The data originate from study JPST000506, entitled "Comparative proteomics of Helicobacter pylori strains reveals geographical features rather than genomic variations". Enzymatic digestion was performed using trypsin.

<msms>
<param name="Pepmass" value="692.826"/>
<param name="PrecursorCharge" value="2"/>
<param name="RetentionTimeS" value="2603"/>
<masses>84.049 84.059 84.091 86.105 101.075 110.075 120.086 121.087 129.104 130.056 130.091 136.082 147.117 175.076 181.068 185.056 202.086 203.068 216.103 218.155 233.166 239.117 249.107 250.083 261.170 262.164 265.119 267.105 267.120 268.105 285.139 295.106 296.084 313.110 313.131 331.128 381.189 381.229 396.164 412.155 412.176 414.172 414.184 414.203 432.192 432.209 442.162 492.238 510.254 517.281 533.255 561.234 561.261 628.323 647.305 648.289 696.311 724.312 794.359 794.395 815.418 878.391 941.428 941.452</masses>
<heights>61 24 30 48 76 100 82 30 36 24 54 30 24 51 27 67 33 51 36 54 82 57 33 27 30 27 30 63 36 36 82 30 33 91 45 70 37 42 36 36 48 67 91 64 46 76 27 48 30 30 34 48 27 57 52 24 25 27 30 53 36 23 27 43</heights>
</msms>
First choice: DSQLFFHEYAK
Confidence in the match: 99%
Modified residues: none | Chemical formula: C65H89N15O19 | Calculated mass: 1383.6459 Da | Share of listed intensity explained: 40% | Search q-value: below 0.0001 | Protein: Uncharacterized protein HP_0396 (HP_0396, O25157) | Protein positions: 195-205 | Species: Helicobacter pylori | Measured neutral mass: 1383.637 Da
Peak assignments: 101.08 is immonium Q, 110.08 is immonium H, 129.10 is y1-H2O+, 130.09 is y1-NH3+, 147.12 is y1+, 175.08 is a2+, 185.06 is b2-H2O+, 203.07 is b2+, 218.16 is y2+, 313.11 is b3-H2O+, 331.13 is b3+, 381.23 is y3+, 396.16 is FHE-H2O internal, 414.18 is FHE internal, 432.21 is FFH internal, 492.24 is y4-H2O+, 510.25 is y4+, 647.31 is y5+, 794.40 is y6+, 941.45 is y7+